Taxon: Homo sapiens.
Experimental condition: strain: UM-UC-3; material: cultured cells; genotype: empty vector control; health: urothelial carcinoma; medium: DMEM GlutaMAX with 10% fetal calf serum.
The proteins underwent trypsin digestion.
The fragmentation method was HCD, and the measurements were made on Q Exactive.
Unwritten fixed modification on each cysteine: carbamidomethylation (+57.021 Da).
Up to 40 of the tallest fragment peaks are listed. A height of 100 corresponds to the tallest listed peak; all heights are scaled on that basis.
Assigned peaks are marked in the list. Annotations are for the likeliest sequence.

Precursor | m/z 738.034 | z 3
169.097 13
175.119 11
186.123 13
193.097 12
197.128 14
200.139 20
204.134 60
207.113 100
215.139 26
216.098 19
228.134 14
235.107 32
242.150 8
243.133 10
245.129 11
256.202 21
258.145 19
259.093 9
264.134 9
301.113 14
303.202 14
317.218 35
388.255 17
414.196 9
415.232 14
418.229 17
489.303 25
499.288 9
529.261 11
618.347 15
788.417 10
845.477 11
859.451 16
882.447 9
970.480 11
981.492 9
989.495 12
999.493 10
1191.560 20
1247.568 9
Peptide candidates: not identified